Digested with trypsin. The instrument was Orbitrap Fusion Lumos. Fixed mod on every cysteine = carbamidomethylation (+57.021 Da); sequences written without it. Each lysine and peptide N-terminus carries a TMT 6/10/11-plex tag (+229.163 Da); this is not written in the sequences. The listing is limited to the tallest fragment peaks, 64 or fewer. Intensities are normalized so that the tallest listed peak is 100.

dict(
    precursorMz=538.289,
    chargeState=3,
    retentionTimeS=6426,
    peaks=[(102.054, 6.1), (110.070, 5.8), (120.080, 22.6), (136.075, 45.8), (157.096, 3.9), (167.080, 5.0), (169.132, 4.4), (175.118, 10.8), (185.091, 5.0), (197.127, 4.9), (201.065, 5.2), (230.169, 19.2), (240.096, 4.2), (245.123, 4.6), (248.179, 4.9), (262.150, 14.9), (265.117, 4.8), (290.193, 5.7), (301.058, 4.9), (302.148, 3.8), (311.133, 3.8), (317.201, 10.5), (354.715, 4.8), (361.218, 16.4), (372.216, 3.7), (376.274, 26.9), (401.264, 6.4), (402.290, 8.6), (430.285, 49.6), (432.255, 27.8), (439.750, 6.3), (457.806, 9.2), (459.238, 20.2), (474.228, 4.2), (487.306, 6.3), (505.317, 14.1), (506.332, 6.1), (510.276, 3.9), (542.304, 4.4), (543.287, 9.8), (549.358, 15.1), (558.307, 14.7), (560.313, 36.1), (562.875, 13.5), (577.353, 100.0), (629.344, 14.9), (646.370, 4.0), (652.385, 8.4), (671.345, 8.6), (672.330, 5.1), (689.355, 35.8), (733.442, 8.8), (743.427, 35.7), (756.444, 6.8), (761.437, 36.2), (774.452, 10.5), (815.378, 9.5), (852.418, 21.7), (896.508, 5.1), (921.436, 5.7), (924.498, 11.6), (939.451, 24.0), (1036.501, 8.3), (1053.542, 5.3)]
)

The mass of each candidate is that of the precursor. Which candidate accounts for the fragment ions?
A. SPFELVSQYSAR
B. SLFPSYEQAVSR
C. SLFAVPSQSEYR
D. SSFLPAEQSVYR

B fits best.

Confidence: confident, 99%
Peaks accounted for:
mz,ion
577.353,b(3)
430.285,b(2)
136.075,imm(Y)
761.437,b(5)
560.313,y(5)
689.355,y(6)
743.427,b(5)-H2O
432.255,y(4)
939.451,y(8)
120.080,imm(F)
852.418,y(7)
230.169,whole tag
361.218,y(3)
549.358,a(3)
262.150,y(2)
924.498,b(6)
175.118,y(1)
317.201,b(1)
543.287,y(5)-NH3
733.442,a(5)
671.345,y(6)-H2O
402.290,a(2)
1036.501,y(9)
102.054,imm(E)
921.436,y(8)-H2O
1053.542,b(7)
672.330,y(6)-NH3
896.508,a(6)
167.080,int(PS-H2O)
185.091,int(PS)
245.123,y(2)-NH3
542.304,y(5)-H2O
157.096,int(PS-CO)